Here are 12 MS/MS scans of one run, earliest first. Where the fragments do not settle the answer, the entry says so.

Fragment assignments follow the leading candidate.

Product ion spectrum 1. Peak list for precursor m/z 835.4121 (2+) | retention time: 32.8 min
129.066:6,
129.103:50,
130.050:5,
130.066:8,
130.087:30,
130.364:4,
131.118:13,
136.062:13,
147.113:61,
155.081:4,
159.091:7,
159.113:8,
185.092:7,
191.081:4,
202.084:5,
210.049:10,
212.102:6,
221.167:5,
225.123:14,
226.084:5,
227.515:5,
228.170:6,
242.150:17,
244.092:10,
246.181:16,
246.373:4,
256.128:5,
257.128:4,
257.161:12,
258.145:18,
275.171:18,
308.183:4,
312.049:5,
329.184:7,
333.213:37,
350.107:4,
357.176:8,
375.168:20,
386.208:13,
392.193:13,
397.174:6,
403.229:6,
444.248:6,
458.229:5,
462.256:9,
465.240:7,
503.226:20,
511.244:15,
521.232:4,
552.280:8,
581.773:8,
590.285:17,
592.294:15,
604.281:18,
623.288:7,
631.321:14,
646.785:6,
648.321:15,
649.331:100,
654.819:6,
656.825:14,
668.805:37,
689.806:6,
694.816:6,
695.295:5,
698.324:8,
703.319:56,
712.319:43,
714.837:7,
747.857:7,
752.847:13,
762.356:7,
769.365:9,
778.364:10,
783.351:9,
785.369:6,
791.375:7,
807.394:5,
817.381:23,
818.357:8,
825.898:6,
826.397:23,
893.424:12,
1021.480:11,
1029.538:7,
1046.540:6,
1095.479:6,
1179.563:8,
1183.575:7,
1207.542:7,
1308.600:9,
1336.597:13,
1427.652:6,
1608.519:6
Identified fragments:
mz,ion
147.11,y1+
246.18,y2+
333.21,y3+
462.26,y4+
1046.54,y8+
592.29,y9++
656.83,y10++
1427.65,y11+
778.36,y12++
242.15,b2+
357.18,b3+
893.42,b7+
1021.48,b8+
511.24,b8++
604.28,b9++
1336.60,b10+
668.81,b10++
712.32,b11++
129.10,y1-H2O+
130.09,y1-NH3+
228.17,y2-H2O+
444.25,y4-H2O+
769.37,y12-H2O++
225.12,b2-NH3+
762.36,b6-NH3+
703.32,b11-H2O++
752.85,b12-H2O++
329.18,a3+
1308.60,a10+
825.90,precursor-H2O++
826.40,precursor-NH3++
244.09,internal-QD
159.09,W immonium
Putative peptide: LQDEHRNQWESVK with an M+1 precursor
Confidence in the match: 0.99
Elemental formula: C71H109N23O24; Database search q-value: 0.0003; Precursor neutral mass: 1668.810 Da (M+1 peak)

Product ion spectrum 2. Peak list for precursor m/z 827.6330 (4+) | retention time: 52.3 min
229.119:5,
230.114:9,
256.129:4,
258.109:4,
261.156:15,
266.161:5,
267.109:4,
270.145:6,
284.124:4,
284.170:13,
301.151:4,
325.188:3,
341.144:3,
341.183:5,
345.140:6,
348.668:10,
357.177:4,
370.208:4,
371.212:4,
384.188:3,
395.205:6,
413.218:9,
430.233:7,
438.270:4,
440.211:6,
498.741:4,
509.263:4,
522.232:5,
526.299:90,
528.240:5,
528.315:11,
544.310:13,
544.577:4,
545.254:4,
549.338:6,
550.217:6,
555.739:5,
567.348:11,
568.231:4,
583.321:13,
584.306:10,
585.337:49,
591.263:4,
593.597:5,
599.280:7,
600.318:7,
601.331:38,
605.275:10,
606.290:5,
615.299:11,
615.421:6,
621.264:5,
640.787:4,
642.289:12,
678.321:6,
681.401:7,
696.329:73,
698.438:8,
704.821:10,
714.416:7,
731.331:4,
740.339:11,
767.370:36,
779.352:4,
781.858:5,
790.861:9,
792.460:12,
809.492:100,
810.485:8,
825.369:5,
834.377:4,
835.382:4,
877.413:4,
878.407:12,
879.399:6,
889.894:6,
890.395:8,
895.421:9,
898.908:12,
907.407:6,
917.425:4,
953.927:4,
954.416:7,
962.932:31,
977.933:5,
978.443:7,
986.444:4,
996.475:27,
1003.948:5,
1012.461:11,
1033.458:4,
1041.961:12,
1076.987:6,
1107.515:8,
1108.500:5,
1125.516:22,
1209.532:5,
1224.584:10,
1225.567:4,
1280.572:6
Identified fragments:
mz,ion
284.17,y2+
413.22,y3+
528.24,y4+
599.28,y5+
696.33,y6+
348.67,y6++
767.37,y7+
384.19,y7++
895.42,y8+
996.48,y9+
498.74,y9++
1125.52,y10+
1224.58,y11+
835.38,y15++
256.13,b3+
977.93,b19++
1041.96,b20++
266.16,y2-H2O+
395.21,y3-H2O+
678.32,y6-H2O+
877.41,y8-H2O+
878.41,y8-NH3+
1107.52,y10-H2O+
1108.50,y10-NH3+
1033.46,b20-NH3++
270.15,internal-PAT
284.12,internal-PAD
301.15,internal-QAT
341.18,internal-APAT
345.14,internal-SEQ
357.18,internal-EQV
370.21,internal-VAQA
978.44,b19++ isotope
Putative peptide: SAPATSEDHKEDVAQATSEQVETQAPADEHK with an M+1 precursor
Confidence in the match: 0.90
Elemental formula: C135H212N40O57; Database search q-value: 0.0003; Precursor neutral mass: 3306.503 Da (M+1 peak)

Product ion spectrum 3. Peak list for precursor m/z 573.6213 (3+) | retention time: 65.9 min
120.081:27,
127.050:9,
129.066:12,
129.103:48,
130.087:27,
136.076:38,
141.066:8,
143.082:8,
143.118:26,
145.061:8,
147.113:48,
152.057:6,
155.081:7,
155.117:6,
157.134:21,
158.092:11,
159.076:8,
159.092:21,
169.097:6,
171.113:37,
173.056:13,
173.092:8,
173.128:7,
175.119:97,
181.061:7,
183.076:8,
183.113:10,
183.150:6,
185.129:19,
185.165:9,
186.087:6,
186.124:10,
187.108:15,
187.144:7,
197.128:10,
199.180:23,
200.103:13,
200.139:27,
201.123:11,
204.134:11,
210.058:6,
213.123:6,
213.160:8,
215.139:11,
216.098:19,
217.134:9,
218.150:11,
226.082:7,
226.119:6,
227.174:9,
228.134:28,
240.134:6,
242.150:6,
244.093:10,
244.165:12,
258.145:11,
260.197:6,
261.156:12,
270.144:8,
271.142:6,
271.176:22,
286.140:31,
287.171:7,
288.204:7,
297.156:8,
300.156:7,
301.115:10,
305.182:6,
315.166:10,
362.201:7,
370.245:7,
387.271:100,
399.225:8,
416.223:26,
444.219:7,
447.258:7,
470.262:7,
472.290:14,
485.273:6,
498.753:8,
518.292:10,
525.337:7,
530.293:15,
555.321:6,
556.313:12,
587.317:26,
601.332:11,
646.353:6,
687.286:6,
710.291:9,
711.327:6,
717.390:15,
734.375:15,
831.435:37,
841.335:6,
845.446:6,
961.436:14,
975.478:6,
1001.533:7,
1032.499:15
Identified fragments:
mz,ion
147.11,y1+
204.13,y2+
261.16,y3+
447.26,y4+
518.29,y5+
646.35,y6+
717.39,y7+
1001.53,y10+
173.06,b2+
301.12,b3+
129.10,y1-H2O+
130.09,y1-NH3+
186.12,y2-H2O+
187.11,y2-NH3+
315.17,y6-NH3++
145.06,a2+
120.08,F immonium
Putative peptide: GDQAAQFGNLAQAK[+58.0055]GGK
Confidence in the match: 0.70
Precursor neutral mass: 1717.842 Da

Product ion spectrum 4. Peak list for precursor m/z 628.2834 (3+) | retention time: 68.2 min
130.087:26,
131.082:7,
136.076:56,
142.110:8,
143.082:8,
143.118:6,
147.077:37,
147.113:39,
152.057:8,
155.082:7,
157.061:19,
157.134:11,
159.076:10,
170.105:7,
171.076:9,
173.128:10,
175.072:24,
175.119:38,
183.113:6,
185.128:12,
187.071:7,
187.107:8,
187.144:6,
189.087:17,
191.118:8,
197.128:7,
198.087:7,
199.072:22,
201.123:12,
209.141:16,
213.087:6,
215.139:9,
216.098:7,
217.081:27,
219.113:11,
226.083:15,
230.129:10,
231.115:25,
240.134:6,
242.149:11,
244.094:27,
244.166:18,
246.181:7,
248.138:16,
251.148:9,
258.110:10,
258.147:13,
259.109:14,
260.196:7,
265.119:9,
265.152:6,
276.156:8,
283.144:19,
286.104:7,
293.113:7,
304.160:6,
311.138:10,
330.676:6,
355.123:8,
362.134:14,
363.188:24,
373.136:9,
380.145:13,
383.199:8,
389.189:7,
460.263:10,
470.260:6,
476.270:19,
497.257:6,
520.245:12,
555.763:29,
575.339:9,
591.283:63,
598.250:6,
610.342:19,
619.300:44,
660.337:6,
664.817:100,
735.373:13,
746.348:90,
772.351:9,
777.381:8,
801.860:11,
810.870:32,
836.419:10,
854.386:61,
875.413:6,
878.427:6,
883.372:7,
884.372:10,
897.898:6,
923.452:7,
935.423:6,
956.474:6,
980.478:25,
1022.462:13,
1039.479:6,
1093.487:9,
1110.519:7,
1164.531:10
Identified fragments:
mz,ion
175.12,y1+
304.16,y2+
460.26,y3+
660.34,y5+
330.68,y5++
1039.48,y8+
520.25,y8++
1110.52,y9+
555.76,y9++
591.28,y10++
664.82,y11++
746.35,y12++
810.87,y13++
854.39,y14++
897.90,y15++
175.07,b2+
935.42,y7-NH3+
1022.46,y8-NH3+
1093.49,y9-NH3+
1164.53,y10-NH3+
801.86,y13-H2O++
157.06,b2-H2O+
244.09,b3-H2O+
373.14,b4-H2O+
147.08,a2+
131.08,internal-AS-CO
143.08,internal-AA
159.08,internal-AS
189.09,internal-SE-CO
191.12,internal-FA-CO
199.07,internal-SE-H2O
217.08,internal-SE
219.11,internal-FA
265.12,internal-EY-CO
283.14,internal-YF-CO
293.11,internal-EY
311.14,internal-YF
362.13,internal-SEY-H2O
380.15,internal-SEY
136.08,Y immonium
Putative peptide: SSSEYFAASYEAERER with an M+1 precursor
Confidence in the match: 0.99
Elemental formula: C80H116N22O31; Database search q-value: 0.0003; Precursor neutral mass: 1881.828 Da (M+1 peak)

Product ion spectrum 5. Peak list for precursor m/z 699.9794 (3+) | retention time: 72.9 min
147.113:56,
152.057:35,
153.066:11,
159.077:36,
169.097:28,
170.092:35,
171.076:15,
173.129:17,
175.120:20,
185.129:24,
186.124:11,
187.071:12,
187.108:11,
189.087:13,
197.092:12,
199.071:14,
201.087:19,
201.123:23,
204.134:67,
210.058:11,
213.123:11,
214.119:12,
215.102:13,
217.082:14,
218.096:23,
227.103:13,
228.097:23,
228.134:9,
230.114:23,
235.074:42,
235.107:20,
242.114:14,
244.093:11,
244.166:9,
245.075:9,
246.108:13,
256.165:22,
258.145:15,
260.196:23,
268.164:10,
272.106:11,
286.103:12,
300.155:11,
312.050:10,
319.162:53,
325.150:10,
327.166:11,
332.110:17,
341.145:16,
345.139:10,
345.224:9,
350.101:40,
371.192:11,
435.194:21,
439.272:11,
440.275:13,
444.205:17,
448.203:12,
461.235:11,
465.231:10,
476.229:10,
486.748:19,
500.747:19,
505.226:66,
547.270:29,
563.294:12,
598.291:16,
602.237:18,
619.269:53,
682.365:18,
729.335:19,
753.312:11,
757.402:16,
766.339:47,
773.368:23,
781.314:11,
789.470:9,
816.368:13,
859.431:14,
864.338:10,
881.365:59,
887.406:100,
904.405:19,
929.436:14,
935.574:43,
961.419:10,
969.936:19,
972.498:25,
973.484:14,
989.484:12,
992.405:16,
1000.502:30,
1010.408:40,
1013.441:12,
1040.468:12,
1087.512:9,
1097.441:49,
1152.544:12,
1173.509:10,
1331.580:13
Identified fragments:
mz,ion
147.11,y1+
204.13,y2+
319.16,y3+
448.20,y4+
505.23,y5+
619.27,y6+
766.34,y7+
881.37,y8+
1010.41,y9+
1097.44,y10+
904.41,y16++
969.94,y17++
1013.44,y18++
159.08,b2+
547.27,b5+
773.37,b7+
887.41,b8+
444.21,b8++
500.75,b9++
1087.51,b10+
1331.58,b12+
186.12,y2-H2O+
187.11,y2-NH3+
602.24,y6-NH3+
864.34,y8-NH3+
992.41,y9-H2O+
961.42,y17-NH3++
272.11,b3-H2O+
816.37,b15-H2O++
173.13,internal-LS-CO
187.07,internal-GE
189.09,internal-SE-CO
199.07,internal-SE-H2O
201.12,internal-LS
217.08,internal-SE
227.10,internal-PE
228.13,internal-NL
244.09,internal-EN
245.08,internal-ED
332.11,internal-SED
341.15,internal-PEN
476.23,internal-SMTR
Putative peptide: ASMTRPENLSEDFNGEDGK with an M+1 precursor
Confidence in the match: 0.99
Elemental formula: C85H133N25O35S; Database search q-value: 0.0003; Precursor neutral mass: 2096.916 Da (M+1 peak)

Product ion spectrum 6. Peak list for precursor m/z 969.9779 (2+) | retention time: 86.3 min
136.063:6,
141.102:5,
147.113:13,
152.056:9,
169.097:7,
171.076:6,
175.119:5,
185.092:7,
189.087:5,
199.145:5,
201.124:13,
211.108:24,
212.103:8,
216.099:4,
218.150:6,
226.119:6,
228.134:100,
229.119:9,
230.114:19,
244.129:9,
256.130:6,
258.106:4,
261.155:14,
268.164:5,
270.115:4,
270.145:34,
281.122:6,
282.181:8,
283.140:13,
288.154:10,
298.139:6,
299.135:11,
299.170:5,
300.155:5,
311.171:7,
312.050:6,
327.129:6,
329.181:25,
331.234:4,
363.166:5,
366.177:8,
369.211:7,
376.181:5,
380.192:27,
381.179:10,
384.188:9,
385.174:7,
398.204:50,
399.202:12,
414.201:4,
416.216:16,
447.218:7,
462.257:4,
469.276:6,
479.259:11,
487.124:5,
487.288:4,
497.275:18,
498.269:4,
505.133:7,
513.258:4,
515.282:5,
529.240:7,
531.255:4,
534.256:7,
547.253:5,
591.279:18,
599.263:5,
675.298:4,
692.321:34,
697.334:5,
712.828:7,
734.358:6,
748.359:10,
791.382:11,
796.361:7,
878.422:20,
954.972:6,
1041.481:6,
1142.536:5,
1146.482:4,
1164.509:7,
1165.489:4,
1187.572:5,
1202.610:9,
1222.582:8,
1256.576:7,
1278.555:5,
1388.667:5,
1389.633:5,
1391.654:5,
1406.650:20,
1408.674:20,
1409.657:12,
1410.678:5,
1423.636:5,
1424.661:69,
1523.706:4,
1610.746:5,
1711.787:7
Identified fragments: none made
Putative peptide: none found
Precursor neutral mass: 1937.941 Da

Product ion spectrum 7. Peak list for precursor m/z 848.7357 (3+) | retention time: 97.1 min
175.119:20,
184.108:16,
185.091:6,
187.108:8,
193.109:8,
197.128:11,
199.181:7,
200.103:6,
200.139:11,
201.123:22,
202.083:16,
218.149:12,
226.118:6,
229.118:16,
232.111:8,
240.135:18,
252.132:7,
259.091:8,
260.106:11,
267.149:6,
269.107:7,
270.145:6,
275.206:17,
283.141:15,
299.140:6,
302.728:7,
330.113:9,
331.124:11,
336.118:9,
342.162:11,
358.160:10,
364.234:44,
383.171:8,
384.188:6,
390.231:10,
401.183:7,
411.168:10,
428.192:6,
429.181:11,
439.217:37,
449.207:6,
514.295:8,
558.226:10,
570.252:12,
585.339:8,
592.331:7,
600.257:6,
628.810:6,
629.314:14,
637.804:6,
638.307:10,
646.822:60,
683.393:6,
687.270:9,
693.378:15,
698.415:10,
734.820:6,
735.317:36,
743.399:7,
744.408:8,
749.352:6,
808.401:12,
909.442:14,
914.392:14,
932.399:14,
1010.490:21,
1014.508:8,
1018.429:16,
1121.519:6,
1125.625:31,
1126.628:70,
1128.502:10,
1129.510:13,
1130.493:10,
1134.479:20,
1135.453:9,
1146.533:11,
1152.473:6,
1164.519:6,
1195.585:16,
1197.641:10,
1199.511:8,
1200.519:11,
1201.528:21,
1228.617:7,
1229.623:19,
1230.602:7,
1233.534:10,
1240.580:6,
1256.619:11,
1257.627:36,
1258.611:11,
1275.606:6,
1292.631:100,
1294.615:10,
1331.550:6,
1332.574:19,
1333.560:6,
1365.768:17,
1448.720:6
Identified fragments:
mz,ion
275.21,y2+
390.23,y3+
592.33,y5+
693.38,y6+
808.40,y7+
909.44,y8+
1010.49,y9+
1195.59,y11+
1292.63,y12+
646.82,y12++
1448.72,y14+
260.11,b2+
932.40,b8+
1152.47,b10+
187.11,y3-NH3++
1121.52,y10-NH3+
1275.61,y12-NH3+
637.80,y12-H2O++
638.31,y12-NH3++
330.11,b3-NH3+
428.19,b4-H2O+
429.18,b4-NH3+
558.23,b5-NH3+
687.27,b6-NH3+
914.39,b8-H2O+
1134.48,b10-H2O+
1135.45,b10-NH3+
1233.53,b11-H2O+
232.11,a2+
283.14,internal-PGQ
336.12,internal-DYG
358.16,internal-VEE
384.19,internal-PGQT
600.26,internal-PGQTTD
Putative peptide: QMSVEELDYGVPGQTTDTTTDKK with an M+1 precursor
Confidence in the match: 0.99
Elemental formula: C106H171N27O43S; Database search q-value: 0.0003; Precursor neutral mass: 2543.185 Da (M+1 peak)

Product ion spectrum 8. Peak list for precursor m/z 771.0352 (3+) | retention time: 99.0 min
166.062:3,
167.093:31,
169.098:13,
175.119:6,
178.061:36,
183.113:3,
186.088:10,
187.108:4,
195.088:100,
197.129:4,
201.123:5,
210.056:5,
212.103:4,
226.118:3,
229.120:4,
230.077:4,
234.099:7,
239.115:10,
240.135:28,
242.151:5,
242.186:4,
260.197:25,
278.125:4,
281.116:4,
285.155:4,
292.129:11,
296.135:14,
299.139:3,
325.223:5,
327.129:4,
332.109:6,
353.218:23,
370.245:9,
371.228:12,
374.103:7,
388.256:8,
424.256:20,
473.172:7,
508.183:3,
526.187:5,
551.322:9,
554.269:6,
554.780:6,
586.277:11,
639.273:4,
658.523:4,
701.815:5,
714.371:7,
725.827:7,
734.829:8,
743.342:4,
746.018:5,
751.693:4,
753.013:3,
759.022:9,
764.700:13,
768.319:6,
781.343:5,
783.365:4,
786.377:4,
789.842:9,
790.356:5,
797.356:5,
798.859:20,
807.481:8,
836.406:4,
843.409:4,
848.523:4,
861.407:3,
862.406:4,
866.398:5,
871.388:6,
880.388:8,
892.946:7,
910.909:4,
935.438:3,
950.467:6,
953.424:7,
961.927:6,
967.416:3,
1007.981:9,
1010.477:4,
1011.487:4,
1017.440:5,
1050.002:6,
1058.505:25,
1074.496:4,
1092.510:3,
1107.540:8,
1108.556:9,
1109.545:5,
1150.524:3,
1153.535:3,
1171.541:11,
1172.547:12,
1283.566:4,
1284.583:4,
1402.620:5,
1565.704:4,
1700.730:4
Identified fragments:
mz,ion
260.20,y2+
388.26,y3+
551.32,y4+
836.41,y13++
892.95,y14++
950.47,y15++
1007.98,y16++
1058.51,y17++
751.69,y18+++
195.09,b2+
296.14,b3+
526.19,b5+
639.27,b6+
768.32,b7+
1283.57,b11+
734.83,b13++
798.86,b14++
880.39,b15++
961.93,b16++
242.19,y2-H2O+
370.25,y3-H2O+
371.23,y3-NH3+
1050.00,y17-NH3++
278.13,b3-H2O+
508.18,b5-H2O+
725.83,b13-H2O++
789.84,b14-H2O++
871.39,b15-H2O++
1017.44,b17-NH3++
167.09,a2+
764.70,precursor-H2O+++
186.09,internal-GQ
201.12,internal-DI-CO
229.12,internal-DI
239.12,internal-HT
242.15,internal-QL
292.13,internal-QY
332.11,internal-TDD
Putative peptide: GHTDDIEMRDLGQQYYQLK with an M+1 precursor
Confidence in the match: 0.99
Elemental formula: C99H152N28O34S; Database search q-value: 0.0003; Precursor neutral mass: 2310.084 Da (M+1 peak)

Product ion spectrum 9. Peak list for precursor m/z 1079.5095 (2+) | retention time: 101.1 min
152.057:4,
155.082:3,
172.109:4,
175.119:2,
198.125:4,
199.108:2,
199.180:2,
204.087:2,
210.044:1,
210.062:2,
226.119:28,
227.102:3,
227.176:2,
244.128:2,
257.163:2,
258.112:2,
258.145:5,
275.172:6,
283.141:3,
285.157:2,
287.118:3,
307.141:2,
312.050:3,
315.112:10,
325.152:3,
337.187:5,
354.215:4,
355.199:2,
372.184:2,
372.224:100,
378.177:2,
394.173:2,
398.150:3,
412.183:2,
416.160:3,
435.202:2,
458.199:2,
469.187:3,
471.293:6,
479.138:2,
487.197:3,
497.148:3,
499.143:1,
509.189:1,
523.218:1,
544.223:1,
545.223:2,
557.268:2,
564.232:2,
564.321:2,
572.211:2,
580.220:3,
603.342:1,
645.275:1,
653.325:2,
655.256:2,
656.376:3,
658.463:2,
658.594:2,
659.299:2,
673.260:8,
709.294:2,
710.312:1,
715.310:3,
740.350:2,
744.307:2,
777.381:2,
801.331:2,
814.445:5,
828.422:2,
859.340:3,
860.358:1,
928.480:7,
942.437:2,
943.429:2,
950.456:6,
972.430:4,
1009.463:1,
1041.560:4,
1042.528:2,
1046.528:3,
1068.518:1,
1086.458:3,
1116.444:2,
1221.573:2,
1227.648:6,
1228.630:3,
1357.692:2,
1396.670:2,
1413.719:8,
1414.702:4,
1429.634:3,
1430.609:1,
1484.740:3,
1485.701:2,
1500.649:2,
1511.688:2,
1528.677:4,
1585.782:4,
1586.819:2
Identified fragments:
mz,ion
275.17,y2+
372.22,y3+
471.29,y4+
656.38,y6+
814.45,y8+
928.48,y9+
1041.56,y10+
1227.65,y11+
1413.72,y13+
1484.74,y14+
1585.78,y15+
950.46,y18++
258.11,b3+
412.18,b5+
572.21,b6+
673.26,b7+
744.31,b8+
801.33,b9+
1116.44,b11+
257.16,y2-H2O+
258.15,y2-NH3+
354.22,y3-H2O+
355.20,y3-NH3+
1396.67,y13-NH3+
394.17,b5-H2O+
655.26,b7-H2O+
544.22,a6+
155.08,internal-PG
198.13,internal-PQ-CO
199.11,internal-EP-CO
226.12,internal-PQ
227.10,internal-EP
285.16,internal-LNG
315.11,internal-PGC[+57.0215]
416.16,internal-PGC[+57.0215]T
487.20,internal-PGC[+57.0215]TA
545.22,a6+ isotope
Putative peptide: GAEPGC[+57.0215]TAGEWLNGTNAVPQK with an M+1 precursor
Confidence in the match: 0.99
Elemental formula: C91H141N27O32S; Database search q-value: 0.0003; Precursor neutral mass: 2157.004 Da (M+1 peak)

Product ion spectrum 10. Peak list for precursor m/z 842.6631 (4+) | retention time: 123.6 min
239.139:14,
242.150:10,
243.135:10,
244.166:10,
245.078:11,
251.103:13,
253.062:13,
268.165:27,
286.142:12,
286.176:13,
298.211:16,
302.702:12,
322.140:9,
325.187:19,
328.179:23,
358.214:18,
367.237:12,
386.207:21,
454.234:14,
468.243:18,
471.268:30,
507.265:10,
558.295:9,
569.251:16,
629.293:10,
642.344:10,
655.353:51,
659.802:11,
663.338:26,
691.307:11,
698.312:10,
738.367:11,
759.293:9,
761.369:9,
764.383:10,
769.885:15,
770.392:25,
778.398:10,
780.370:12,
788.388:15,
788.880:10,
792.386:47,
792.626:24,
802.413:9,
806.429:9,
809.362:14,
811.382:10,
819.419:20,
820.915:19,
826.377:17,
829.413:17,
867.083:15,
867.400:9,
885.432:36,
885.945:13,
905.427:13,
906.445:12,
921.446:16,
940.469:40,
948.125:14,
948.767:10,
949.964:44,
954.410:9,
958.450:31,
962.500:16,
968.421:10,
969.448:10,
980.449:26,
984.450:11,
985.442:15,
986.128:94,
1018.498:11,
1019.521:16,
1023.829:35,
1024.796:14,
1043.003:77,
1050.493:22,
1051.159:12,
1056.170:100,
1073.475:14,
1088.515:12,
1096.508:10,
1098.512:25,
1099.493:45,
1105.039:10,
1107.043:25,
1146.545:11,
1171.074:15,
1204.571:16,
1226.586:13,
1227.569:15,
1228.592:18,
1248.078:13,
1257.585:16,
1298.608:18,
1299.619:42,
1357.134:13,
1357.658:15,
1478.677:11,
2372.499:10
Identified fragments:
mz,ion
471.27,y4+
558.30,y5+
655.35,y6+
328.18,y6++
829.41,y8+
958.45,y9+
1073.48,y10+
1257.59,y12+
764.38,y14++
820.92,y15++
885.43,y16++
949.96,y17++
1043.00,y18++
1107.04,y19++
738.37,y19+++
1171.07,y20++
1299.62,y22++
1357.13,y23++
948.13,y24+++
1478.68,y25++
986.13,y25+++
1023.83,y26+++
1056.17,y27+++
454.23,y4-NH3+
1226.59,y21-NH3++
243.14,internal-EL
245.08,internal-ED
325.19,internal-PLN
569.25,internal-PLNED
Putative peptide: TVPLNEDEQQKWEELNRLADESSPSPAQR with an M+1 precursor
Confidence in the match: 0.99
Elemental formula: C142H224N42O53; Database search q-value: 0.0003; Precursor neutral mass: 3366.623 Da (M+1 peak)

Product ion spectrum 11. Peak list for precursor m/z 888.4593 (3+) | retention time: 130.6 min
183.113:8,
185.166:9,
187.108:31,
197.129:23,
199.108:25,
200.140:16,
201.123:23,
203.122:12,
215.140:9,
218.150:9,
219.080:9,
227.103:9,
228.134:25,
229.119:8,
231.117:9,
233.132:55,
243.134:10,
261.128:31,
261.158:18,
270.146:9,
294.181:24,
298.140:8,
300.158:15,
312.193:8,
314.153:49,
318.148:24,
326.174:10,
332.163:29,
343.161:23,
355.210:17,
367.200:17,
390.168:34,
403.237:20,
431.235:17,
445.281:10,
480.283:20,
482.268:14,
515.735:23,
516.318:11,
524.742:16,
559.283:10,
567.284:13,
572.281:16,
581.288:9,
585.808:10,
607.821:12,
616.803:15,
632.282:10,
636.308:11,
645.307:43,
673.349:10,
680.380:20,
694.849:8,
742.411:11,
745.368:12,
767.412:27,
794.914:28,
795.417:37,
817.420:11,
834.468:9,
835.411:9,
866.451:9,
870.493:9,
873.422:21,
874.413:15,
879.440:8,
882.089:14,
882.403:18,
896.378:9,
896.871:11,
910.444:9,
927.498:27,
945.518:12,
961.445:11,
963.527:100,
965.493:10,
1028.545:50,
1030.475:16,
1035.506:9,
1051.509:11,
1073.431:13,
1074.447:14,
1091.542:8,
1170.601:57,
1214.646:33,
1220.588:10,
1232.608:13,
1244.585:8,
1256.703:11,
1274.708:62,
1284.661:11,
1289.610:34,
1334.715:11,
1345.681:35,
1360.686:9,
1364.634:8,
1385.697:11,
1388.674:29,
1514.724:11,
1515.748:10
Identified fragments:
mz,ion
218.15,y2+
355.21,y3+
680.38,y6+
767.41,y7+
963.53,y9+
482.27,y9++
1274.71,y12+
229.12,b2+
632.28,b5+
745.37,b6+
874.41,b7+
961.45,b8+
524.74,b9++
581.29,b10++
1232.61,b11+
616.80,b11++
1289.61,b12+
645.31,b12++
1388.67,b13+
694.85,b13++
200.14,y2-H2O+
945.52,y9-H2O+
1256.70,y12-H2O+
742.41,y15-H2O++
1030.48,b9-H2O+
515.74,b9-H2O++
572.28,b10-H2O++
636.31,b12-H2O++
201.12,a2+
1360.69,a13+
228.13,internal-AGV
294.18,internal-PTL-H2O
312.19,internal-PTL
326.17,internal-PLD
Putative peptide: IDEHHLESSLAGVPTLPVSPLDHAK with an M+1 precursor
Confidence in the match: 0.90
Elemental formula: C118H188N32O38; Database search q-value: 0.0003; Precursor neutral mass: 2662.356 Da (M+1 peak)

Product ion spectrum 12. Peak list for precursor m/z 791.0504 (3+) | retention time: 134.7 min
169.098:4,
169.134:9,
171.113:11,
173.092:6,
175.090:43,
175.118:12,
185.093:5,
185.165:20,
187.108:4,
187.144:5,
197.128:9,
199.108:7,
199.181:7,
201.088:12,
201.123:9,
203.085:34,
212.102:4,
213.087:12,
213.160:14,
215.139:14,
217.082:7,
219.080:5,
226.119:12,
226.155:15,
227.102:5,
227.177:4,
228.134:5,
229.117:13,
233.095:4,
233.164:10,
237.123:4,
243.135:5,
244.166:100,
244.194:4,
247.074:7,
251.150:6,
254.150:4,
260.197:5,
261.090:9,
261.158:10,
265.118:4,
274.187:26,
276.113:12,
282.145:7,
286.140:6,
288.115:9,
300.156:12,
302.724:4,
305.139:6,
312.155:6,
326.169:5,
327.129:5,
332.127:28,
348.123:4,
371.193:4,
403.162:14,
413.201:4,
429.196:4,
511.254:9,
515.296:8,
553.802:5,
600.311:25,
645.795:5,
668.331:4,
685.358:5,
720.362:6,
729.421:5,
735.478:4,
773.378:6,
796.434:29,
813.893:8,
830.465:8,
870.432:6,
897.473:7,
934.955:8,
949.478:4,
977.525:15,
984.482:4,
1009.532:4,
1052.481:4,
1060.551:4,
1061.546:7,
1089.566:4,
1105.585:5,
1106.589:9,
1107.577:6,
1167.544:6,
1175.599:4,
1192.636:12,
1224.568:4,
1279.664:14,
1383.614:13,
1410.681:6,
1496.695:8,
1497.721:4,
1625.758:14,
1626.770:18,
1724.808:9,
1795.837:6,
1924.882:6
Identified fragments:
mz,ion
244.17,y2+
515.30,y4+
729.42,y6+
830.47,y7+
977.53,y8+
1105.59,y9+
1192.64,y10+
1279.66,y11+
1410.68,y12+
1626.77,y14+
813.89,y14++
870.43,y15++
934.96,y16++
984.48,y17++
203.09,b2+
332.13,b3+
403.16,b4+
226.16,y2-H2O+
1175.60,y10-NH3+
175.09,a2+
282.15,internal-EAV-H2O
300.16,internal-EAV
348.12,internal-SEM
429.20,internal-EAVE
1106.59,y9+ isotope
Putative peptide: AMEAVEISEMSSQFTTIRDPK with an M+1 precursor
Confidence in the match: 0.99
Elemental formula: C100H164N26O36S2; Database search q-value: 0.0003; Precursor neutral mass: 2370.129 Da (M+1 peak)

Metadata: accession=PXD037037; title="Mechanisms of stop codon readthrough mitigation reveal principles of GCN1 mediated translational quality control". Organisms in this study: Caenorhabditis elegans and Homo sapiens. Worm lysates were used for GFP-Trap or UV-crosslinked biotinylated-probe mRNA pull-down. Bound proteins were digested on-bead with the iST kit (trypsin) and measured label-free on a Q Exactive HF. The protease used was trypsin. Setup: Q Exactive HF, HCD.